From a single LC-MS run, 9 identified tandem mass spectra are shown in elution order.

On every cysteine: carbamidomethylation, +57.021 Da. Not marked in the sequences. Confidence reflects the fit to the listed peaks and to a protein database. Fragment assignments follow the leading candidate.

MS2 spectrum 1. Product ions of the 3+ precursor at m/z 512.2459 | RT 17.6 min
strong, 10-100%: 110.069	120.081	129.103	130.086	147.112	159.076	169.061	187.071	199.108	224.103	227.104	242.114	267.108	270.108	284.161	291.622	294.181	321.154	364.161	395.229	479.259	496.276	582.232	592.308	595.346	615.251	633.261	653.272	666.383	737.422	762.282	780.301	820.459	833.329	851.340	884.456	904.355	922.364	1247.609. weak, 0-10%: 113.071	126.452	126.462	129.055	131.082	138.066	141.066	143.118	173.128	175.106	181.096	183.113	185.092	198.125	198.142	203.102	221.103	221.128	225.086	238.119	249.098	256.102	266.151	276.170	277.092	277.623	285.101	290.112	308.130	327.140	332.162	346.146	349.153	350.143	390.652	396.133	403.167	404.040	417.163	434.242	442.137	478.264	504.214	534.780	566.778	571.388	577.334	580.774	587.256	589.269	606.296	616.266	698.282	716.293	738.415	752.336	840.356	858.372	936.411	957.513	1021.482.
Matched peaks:
147.112 y1
294.181 y2
395.229 y3
496.276 y4
595.346 y5
666.383 y6
737.422 y7
884.456 y8
1247.609 y11
187.071 b2
129.103 y1-H2O
130.086 y1-NH3
276.170 y2-H2O
478.264 y4-H2O
577.334 y5-H2O
820.459 y8-CH4SO
957.513 y9-CH4SO
566.778 y10-H2O 2+
169.061 b2-H2O
270.108 b3-H2O
633.261 b6-H2O
780.301 b7-H2O
390.652 b7-H2O 2+
851.340 b8-H2O
922.364 b9-H2O
159.076 a2
175.106 internal TT-CO
181.096 internal TP-H2O
185.092 internal TT-H2O
199.108 internal TP
203.102 internal TT
227.104 internal PE
249.098 internal EH-H2O
267.108 internal EH
285.101 internal HM(ox)
364.161 internal PEH
582.232 internal PEHM(ox)A
653.272 internal PEHM(ox)AA
120.081 imm F
Top candidate: EGTPEHM(ox)AAVTTFK 0.99
Elemental formula: C66H103N17O23S | Calculated monoisotopic mass: 1533.7133 Da | Explained intensity: 69% | Bond coverage: 10 of 13 | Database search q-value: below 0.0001 | Order not shown by the fragments: E1-G2, P4-H6

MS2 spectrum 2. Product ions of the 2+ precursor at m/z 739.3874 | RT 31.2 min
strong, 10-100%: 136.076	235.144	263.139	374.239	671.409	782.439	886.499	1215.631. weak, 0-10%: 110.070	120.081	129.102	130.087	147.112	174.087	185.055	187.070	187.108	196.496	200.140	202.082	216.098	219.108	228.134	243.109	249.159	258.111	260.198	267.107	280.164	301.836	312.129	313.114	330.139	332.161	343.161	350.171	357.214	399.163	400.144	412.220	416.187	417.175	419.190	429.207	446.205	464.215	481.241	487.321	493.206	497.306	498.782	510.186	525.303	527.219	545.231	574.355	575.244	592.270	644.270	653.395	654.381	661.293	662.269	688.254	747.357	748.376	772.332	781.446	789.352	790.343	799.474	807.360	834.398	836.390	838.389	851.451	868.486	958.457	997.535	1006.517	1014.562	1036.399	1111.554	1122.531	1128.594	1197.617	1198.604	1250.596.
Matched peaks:
147.112 y1
260.198 y2
374.239 y3
487.321 y4
574.355 y5
671.409 y6
799.474 y7
886.499 y8
1014.562 y9
1128.594 y10
1215.631 y11
263.139 b2
350.171 b3
464.215 b4
592.270 b5
807.360 b7
129.102 y1-H2O
130.087 y1-NH3
357.214 y3-NH3
653.395 y6-H2O
654.381 y6-NH3
781.446 y7-H2O
782.439 y7-NH3
868.486 y8-H2O
997.535 y9-NH3
498.782 y9-H2O 2+
1197.617 y11-H2O
1198.604 y11-NH3
332.161 b3-H2O
446.205 b4-H2O
575.244 b5-NH3
661.293 b6-H2O
662.269 b6-NH3
789.352 b7-H2O
790.343 b7-NH3
235.144 a2
174.087 internal SN-CO
187.108 internal VS
200.140 internal IN-CO
202.082 internal SN
216.098 internal QS
228.134 internal IN
243.109 internal NQ
312.129 internal SNQ-H2O
330.139 internal SNQ
412.220 internal PSIN
417.175 internal SNQS
429.207 internal VSNQ
525.303 internal PSINL
136.076 imm Y
Top candidate: YVSNQSQPSINLK 0.99
Elemental formula: C64H104N18O22 | Calculated monoisotopic mass: 1476.7573 Da | Explained intensity: 88% | Bond coverage: 11 of 12 | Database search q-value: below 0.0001 | Order not shown by the fragments: Y1-V2

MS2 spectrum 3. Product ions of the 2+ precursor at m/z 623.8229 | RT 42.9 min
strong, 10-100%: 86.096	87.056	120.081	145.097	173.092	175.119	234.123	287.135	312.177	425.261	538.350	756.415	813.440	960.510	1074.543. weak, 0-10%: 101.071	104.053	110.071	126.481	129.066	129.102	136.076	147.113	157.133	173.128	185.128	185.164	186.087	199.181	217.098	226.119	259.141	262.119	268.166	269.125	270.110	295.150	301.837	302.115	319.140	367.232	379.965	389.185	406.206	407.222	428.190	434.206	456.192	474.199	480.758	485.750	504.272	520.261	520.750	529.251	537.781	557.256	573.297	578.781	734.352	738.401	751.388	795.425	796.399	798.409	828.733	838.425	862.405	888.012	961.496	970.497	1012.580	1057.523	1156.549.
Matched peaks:
175.119 y1
312.177 y2
425.261 y3
538.350 y4
756.415 y6
813.440 y7
407.222 y7 2+
960.510 y8
480.758 y8 2+
1074.543 y9
537.781 y9 2+
573.297 y10 2+
173.092 b2
287.135 b3
434.206 b4
295.150 y2-NH3
738.401 y6-H2O
795.425 y7-H2O
1057.523 y9-NH3
269.125 b3-H2O
270.110 b3-NH3
474.199 b5-NH3
145.097 a2
259.141 a3
406.206 a4
186.087 internal AN
234.123 internal NF-CO
262.119 internal NF
319.140 internal NFG
389.185 internal GMSL
86.096 imm L/I
87.056 imm N
104.053 imm M
110.071 imm H
120.081 imm F
Top candidate: TANFGMSLLHR 0.99
Elemental formula: C54H87N17O15S | Calculated monoisotopic mass: 1245.6288 Da | Explained intensity: 84% | Bond coverage: 9 of 10 | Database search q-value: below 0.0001 | Order not shown by the fragments: M6-S7

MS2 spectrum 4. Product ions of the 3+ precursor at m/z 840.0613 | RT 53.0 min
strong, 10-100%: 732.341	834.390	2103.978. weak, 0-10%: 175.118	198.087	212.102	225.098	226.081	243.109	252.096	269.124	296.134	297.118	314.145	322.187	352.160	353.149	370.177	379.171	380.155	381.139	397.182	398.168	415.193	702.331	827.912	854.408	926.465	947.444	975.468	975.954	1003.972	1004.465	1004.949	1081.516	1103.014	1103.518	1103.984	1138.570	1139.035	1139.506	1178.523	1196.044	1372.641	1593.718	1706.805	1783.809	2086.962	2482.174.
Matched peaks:
175.118 y1
322.187 y2
732.341 y6
1178.523 y10
1593.718 y13
1706.805 y14
1003.972 y17 2+
2103.978 y18
1103.014 y19 2+
243.109 b2
314.145 b3
415.193 b4
2086.962 y18-NH3
225.098 b2-H2O
226.081 b2-NH3
296.134 b3-H2O
297.118 b3-NH3
397.182 b4-H2O
398.168 b4-NH3
834.390 precursor-NH3 3+
212.102 internal PGG
Top candidate: QNATPGGWICVRPSFDGSHEFR 0.99
Elemental formula: C110H160N34O33S | Calculated monoisotopic mass: 2517.1608 Da | Explained intensity: 71% | Bond coverage: 10 of 21 | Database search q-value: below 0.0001 | Order not shown by the fragments: Q1-N2, G6-W8, C10-R12, P13-D16, G17-E20

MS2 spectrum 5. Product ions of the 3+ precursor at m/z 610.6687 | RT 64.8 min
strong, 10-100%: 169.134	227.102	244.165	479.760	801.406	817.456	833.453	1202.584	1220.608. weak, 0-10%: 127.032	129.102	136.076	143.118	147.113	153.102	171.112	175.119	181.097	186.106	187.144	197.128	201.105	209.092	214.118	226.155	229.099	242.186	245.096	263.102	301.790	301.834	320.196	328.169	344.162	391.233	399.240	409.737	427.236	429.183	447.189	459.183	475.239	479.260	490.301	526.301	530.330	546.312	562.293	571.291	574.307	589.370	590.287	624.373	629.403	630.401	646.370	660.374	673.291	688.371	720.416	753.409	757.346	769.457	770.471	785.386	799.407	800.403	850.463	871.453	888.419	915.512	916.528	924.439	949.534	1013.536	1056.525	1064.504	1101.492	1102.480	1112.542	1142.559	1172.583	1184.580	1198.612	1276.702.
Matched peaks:
147.113 y1
244.165 y2
391.233 y3
490.301 y4
589.370 y5
720.416 y6
817.456 y7
916.528 y8
242.186 b2
688.371 b6
1013.536 b9
129.102 y1-H2O
226.155 y2-H2O
624.373 b6-CH4SO
753.409 b7-CH4SO
799.407 b7-H2O
850.463 b8-CH4SO
949.534 b9-CH4SO
1276.702 b12-CH4SO
660.374 a6
328.169 internal VPM
427.236 internal VPMV
447.189 internal EM(ox)GL
574.307 internal PMVVF
Top candidate: LKEM(ox)GLEPVPMVVFPK 0.99
Elemental formula: C85H140N18O22S2 | Calculated monoisotopic mass: 1828.9831 Da | Explained intensity: 33% | Bond coverage: 10 of 15 | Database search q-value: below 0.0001 | Order not shown by the fragments: L1-K2, E3-L6, E7-P8

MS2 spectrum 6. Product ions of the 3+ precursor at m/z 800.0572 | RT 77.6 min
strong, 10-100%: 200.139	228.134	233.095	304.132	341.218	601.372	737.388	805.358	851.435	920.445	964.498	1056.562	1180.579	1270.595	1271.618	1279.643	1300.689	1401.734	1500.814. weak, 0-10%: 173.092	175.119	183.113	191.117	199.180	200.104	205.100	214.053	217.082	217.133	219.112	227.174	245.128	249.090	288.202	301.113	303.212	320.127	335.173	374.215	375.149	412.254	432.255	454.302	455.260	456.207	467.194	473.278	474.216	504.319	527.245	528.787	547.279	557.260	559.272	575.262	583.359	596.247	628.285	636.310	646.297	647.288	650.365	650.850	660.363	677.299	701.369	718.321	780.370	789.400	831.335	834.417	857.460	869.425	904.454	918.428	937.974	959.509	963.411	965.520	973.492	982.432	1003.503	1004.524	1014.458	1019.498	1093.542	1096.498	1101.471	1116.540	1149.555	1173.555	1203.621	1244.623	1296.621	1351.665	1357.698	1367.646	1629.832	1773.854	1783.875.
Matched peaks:
175.119 y1
374.215 y4
650.365 y6
737.388 y7
851.435 y8
1093.542 y10
547.279 y10 2+
1180.579 y11
1279.643 y12
200.104 b2
474.216 b8 2+
834.417 y8-NH3
1101.471 b10-H2O
Top candidate: AQDEKDLM(ox)TAVSELNSYLAGAR 0.90
Elemental formula: C100H164N28O38S | Calculated monoisotopic mass: 2397.1482 Da | Explained intensity: 12% | Bond coverage: 10 of 21 | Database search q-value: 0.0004 | Order not shown by the fragments: A1-Q2, D3-M8, T9-A10, E13-L14, Y17-L18, A19-A21
Looks chimeric with: NILIATGSEVTPFPGLEIDEKR [z=3] - b2 228.134, y2 303.212, b3 341.218, y3 432.255, b4 454.302, y5 660.363, y8 959.509, y9 1056.562, y11 1300.689, y12 1401.734

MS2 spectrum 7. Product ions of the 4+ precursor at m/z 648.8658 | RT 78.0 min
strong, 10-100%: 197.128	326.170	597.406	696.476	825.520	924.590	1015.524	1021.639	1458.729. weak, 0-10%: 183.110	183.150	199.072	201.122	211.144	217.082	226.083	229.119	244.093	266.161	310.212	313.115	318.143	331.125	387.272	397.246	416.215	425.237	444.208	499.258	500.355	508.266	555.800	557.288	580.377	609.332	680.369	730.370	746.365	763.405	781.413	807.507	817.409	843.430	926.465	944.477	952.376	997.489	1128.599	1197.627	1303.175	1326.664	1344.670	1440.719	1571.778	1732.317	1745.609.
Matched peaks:
387.272 y3
500.355 y4
597.406 y5
696.476 y6
825.520 y7
924.590 y8
1021.639 y9
266.161 b2
609.332 b5
680.369 b6
843.430 b7
944.477 b8
1015.524 b9
508.266 b9 2+
1128.599 b10
1344.670 b12
1458.729 b13
1571.778 b14
580.377 y5-NH3
807.507 y7-H2O
926.465 b8-H2O
499.258 b9-H2O 2+
555.800 b10-H2O 2+
1197.627 b11-H2O
1326.664 b12-H2O
1440.719 b13-H2O
183.150 internal LP-CO
197.128 internal PV
199.072 internal SE-H2O
201.122 internal LS
211.144 internal LP
217.082 internal SE
226.083 internal EN-H2O
229.119 internal VE
244.093 internal EN
310.212 internal LPV
313.115 internal SEN-H2O
326.170 internal PVE
331.125 internal SEN
425.237 internal PVEV
444.208 internal LSEN
Top candidate: HKLTEAYTALSENLPVEVPIVIR 0.99
Elemental formula: C118H194N30O35 | Calculated monoisotopic mass: 2591.4323 Da | Explained intensity: 96% | Bond coverage: 16 of 22 | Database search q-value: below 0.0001 | Order not shown by the fragments: H1-K2, L3-E5, S11-E12, V21-R23

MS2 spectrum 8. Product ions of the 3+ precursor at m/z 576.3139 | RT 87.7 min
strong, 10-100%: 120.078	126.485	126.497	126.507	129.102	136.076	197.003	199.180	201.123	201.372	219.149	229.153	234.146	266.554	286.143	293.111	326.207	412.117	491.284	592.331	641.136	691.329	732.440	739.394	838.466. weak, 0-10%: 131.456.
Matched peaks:
234.146 y2
491.284 y5
592.331 y6
739.394 y7
838.466 y8
286.143 b3
691.329 b6
129.102 a2
120.078 imm F
136.076 imm Y
Top candidate: VGELYEVVVFTASVSK 0.90
Elemental formula: C80H127N17O25 | Calculated monoisotopic mass: 1725.9189 Da | Explained intensity: 55% | Bond coverage: 7 of 15 | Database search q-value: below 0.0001 | Order not shown by the fragments: V1-E3, L4-E6, A12-V14, S15-K16

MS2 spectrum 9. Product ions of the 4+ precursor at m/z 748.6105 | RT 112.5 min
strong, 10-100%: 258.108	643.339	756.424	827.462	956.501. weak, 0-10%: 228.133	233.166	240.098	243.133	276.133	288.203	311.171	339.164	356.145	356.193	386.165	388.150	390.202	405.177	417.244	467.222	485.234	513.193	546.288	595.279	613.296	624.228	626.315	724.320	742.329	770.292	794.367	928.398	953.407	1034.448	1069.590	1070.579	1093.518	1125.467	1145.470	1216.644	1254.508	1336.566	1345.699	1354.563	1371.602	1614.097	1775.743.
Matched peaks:
288.203 y2
417.244 y3
546.288 y4
643.339 y5
756.424 y6
827.462 y7
956.501 y8
1069.590 y9
1216.644 y10
1345.699 y11
258.108 b2
485.234 b4
613.296 b5
742.329 b6
928.398 b8
1371.602 b12
626.315 y5-NH3
240.098 b2-H2O
339.164 b3-H2O
467.222 b4-H2O
595.279 b5-H2O
724.320 b6-H2O
1125.467 b10-H2O
1254.508 b11-H2O
1354.563 b12-NH3
228.133 internal QV
243.133 internal LE
276.133 internal FQ
356.145 internal PEE
356.193 internal QVQ
386.165 internal QQE
390.202 internal EFL
405.177 internal FQE
Top candidate: EQVQQEGENTEVFQEFLEALPEELR 0.99
Elemental formula: C130H199N33O48 | Calculated monoisotopic mass: 2990.4145 Da | Explained intensity: 91% | Bond coverage: 16 of 24 | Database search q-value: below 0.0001 | Order not shown by the fragments: E1-Q2, V3-Q4, G7-E8, N9-V12, F13-Q14, L24-R25

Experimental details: Taxonomy: Sordaria macrospora. Digestion was done with trypsin.